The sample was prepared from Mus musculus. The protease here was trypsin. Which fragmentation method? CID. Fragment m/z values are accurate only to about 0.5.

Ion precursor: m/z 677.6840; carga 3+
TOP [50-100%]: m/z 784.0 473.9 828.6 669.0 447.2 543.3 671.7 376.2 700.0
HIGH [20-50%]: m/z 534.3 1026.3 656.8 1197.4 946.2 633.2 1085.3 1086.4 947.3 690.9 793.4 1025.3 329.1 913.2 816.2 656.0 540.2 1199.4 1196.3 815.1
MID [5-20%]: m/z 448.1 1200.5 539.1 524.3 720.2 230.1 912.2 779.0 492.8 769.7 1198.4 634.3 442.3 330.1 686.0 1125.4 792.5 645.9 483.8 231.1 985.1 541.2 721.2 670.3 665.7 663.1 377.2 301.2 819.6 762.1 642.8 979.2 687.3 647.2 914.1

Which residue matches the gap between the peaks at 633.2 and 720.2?
Observed 87.0, residue mass 87.0, matched to serine (S).

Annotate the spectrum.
[(376.2, "y1"), (377.2, "y1 isotope"), (447.2, "y2"), (448.1, "y2 isotope"), (473.9, "y6²⁺"), (483.8, "b6-H2O²⁺"), (492.8, "b6²⁺"), (524.3, "y7²⁺"), (534.3, "b7-H2O²⁺"), (543.3, "b7²⁺"), (633.2, "y3"), (634.3, "y3 isotope"), (647.2, "b9-H2O²⁺"), (656.8, "b9²⁺"), (671.7, "precursor-H2O³⁺"), (690.9, "b10-H2O²⁺"), (700.0, "b10²⁺"), (720.2, "y4"), (721.2, "y4 isotope"), (828.6, "b12²⁺"), (946.2, "y6"), (1085.3, "b7")]

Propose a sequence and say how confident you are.
[+229.1629]-HC[+57.0215]QLSETPESWAK[+229.1629]
ID confidence: very high

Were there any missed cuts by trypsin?
The peptide contains none.

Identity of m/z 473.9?
The ion at m/z 473.9 is y6²⁺, corresponding to the last 6 residues (PESWAK), charge 2+.

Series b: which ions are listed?
b6, b7, b9, b10 and b12.